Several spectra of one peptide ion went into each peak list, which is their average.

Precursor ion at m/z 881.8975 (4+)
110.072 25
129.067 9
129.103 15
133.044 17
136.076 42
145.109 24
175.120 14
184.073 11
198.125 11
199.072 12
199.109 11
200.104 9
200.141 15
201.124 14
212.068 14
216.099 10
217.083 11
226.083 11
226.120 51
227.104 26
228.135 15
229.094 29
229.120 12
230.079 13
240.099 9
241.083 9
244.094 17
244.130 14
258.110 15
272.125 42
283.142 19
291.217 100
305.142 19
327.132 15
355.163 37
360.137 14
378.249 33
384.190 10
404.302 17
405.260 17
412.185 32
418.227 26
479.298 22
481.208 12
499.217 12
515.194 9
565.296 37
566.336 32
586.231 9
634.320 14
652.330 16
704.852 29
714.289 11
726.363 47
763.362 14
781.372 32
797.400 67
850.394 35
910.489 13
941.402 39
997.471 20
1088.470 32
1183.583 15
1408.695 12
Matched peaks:
ion	m/z
y1	291.217
y2	378.249
y3	479.298
y4	566.336
y5	726.363
y6	797.400
y7	910.489
y10	1183.583
y12	1408.695
y12++	704.852
b1	305.142
b2	418.227
b3	565.296
b4	652.330
b5	781.372
b6	941.402
b7	1088.470
b4-H2O	634.320
b5-H2O	763.362
int. PQ-CO	198.125
int. SE-H2O	199.072
int. PE-CO	199.109
int. AQ	200.104
int. SI	201.124
int. SE	217.083
int. PQ	226.120
int. PE	227.104
int. EQ-H2O	240.099
int. EQ	258.110
int. PQG	283.142
int. PEQ	355.163
int. QC(cam)A	360.137
int. PQGE	412.185
int. PQGES	499.217
int. PEQC(cam)	515.194
int. PEQC(cam)A	586.231
int. PEQC(cam)AQ	714.289
immonium C(cam)	133.044
whole tag	145.109
Peptide matches:
#1 (itraq4)-C(cam)IFSEC(cam)FPEQC(cam)AQESVPQGESIAC(cam)STSK(itraq4): secure
Mods: an iTRAQ 4-plex tag on the N-terminus, carbamidomethylation on C1, carbamidomethylation on C6, carbamidomethylation on C11, carbamidomethylation on C24 and an iTRAQ 4-plex tag on K28
Calculated mass: 3523.5608 Da

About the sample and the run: Derived from Plasmodium falciparum. Ion dissociation was performed by HCD.